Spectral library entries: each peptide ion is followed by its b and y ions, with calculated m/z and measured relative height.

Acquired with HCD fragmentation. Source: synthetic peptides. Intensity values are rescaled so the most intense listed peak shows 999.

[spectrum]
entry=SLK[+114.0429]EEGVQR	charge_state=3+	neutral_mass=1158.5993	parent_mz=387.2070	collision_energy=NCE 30
m/z	relative abundance	annotation
175.119	330	y1
201.123	250	b2
201.627	50	y3++
222.134	20	b3++
303.178	699	y2
402.246	250	y3
443.261	80	b3
459.267	999	y4
480.249	140	y7++
572.304	30	b4
588.310	539	y5
701.346	30	b5
717.353	440	y6

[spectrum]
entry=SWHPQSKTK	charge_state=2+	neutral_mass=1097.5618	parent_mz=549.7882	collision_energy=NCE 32
m/z	relative abundance	annotation
147.113	200	y1
248.160	80	y2
274.119	50	b2
344.703	40	y6++
376.255	10	y3
411.178	450	b3
413.233	440	y7++
463.287	70	y4
476.735	40	b8++
506.272	60	y8++
591.346	40	y5
636.289	10	b5
688.399	999	y6
723.321	20	b6
825.458	140	y7
851.416	40	b7
952.464	30	b8

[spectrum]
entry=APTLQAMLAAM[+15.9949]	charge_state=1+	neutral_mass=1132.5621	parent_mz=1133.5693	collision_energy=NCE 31
m/z	relative abundance	annotation
166.053	140	y1
169.097	50	b2
237.090	190	y2
270.145	240	b3
308.127	140	y3
383.229	180	b4
421.212	100	y4
511.287	999	b5
552.252	80	y5
582.325	759	b6
713.365	629	b7
826.449	460	b8
897.486	270	b9
968.523	110	b10

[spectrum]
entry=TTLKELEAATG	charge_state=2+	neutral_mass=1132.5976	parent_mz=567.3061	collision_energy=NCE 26
m/z	relative abundance	annotation
177.087	999	y2
203.103	180	b2
248.124	90	y3
316.187	20	b3
319.161	30	y4
408.229	50	b7++
443.748	340	b8++
448.204	20	y5
479.266	250	b9++
529.790	320	b10++
573.324	50	b5
686.408	90	b6
815.451	200	b7
818.425	50	y8
886.488	400	b8
931.509	90	y9
957.525	769	b9

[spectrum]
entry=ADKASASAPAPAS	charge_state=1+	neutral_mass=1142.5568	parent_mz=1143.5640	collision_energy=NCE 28
m/z	relative abundance	annotation
274.140	350	y3
315.166	20	b3
345.177	20	y4
386.203	90	b4
442.230	420	y5
473.235	90	b5
513.267	200	y6
544.273	220	b6
600.299	60	y7
631.305	210	b7
671.336	30	y8
702.342	999	b8
758.368	50	y9
799.394	100	b9
829.405	20	y10
870.432	629	b10
957.500	70	y11
967.484	20	b11
1038.521	240	b12

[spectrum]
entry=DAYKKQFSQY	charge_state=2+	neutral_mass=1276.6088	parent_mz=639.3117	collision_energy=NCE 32
m/z	relative abundance	annotation
182.081	731	y1
187.071	999	b2
310.140	439	y2
350.135	378	b3
367.695	61	b6++
397.172	244	y3
441.229	85	b7++
464.748	329	y7++
478.230	97	b4
484.745	329	b8++
544.240	97	y4
546.280	634	y8++
548.775	634	b9++
581.798	402	y9++
606.325	366	b5
672.299	122	y5
734.383	621	b6
800.394	975	y6
881.452	609	b7
928.489	853	y7
968.484	439	b8
1091.552	268	y8
1096.542	110	b9

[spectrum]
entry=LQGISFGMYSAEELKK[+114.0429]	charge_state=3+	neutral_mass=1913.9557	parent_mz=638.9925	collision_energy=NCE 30
m/z	relative abundance	annotation
131.081	80	y1++
242.150	649	b2
261.156	380	y1
299.171	410	b3
389.251	579	y2
412.255	110	b4
416.232	50	y6++
459.748	80	y7++
502.335	539	y3
541.280	120	y8++
631.377	490	y4
703.377	310	b7
760.420	689	y5
831.457	599	y6
834.418	310	b8
837.414	100	y14++
918.489	999	y7
1081.552	400	y8
1212.593	80	y9
1269.614	120	y10

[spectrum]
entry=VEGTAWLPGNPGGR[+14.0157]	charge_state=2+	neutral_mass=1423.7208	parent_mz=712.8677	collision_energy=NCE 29
m/z	relative abundance	annotation
229.118	40	b2
286.140	20	b3
334.677	20	y7++
387.187	20	b4
400.230	50	y4
458.225	40	b5
571.295	50	y6
644.304	50	b6
668.347	999	y7
757.388	70	b7
781.432	260	y8
967.511	270	y9
1038.548	100	y10
1139.596	10	y11
1196.617	50	y12